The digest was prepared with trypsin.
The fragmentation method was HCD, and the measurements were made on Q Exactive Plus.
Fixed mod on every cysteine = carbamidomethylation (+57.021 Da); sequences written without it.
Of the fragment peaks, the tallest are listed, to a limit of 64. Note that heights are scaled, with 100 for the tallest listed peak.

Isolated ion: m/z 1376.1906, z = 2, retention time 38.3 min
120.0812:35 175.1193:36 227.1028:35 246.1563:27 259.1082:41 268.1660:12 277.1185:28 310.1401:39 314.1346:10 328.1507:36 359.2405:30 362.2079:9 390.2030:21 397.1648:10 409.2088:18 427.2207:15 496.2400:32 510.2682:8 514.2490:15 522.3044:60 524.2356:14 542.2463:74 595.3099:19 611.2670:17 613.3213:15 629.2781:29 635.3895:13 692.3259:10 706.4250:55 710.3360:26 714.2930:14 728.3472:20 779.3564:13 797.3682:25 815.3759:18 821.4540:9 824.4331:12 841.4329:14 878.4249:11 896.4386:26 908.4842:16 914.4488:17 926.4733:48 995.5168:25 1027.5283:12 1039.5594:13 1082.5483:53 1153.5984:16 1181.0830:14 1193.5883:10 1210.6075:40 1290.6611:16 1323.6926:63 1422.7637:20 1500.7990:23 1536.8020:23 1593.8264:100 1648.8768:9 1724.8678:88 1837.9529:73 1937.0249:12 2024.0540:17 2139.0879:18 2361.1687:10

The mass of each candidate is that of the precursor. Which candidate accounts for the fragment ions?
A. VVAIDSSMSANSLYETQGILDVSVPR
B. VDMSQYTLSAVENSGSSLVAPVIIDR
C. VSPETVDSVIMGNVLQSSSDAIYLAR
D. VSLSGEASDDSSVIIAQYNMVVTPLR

Pick C, VSPETVDSVIMGNVLQSSSDAIYLAR.

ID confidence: 90%
Matched peaks:
1593.8264 y15
1724.8678 y16
542.2463 PETVD internal
1837.9529 y17
1323.6926 y12
522.3044 y4
706.4250 y6
1082.5483 y10
1210.6075 y11
310.1401 PET-H2O internal
328.1507 PET internal
175.1193 y1
227.1028 PE internal
496.2400 b5-H2O
359.2405 y3
629.2781 PETVDS internal
246.1563 y2
896.4386 b9-H2O
710.3360 b7-H2O
797.3682 b8-H2O
995.5168 y9
1536.8020 y14
728.3472 b7
1422.7637 y13
595.3099 b6-H2O
815.3759 b8
2139.0879 y20
914.4488 b9
2024.0540 y19
908.4842 y8
427.2207 PETV internal
514.2490 b5
613.3213 b6
635.3895 y5
1937.0249 y18
1027.5283 b10
314.1346 SPE internal
1193.5883 y11-NH3
821.4540 y7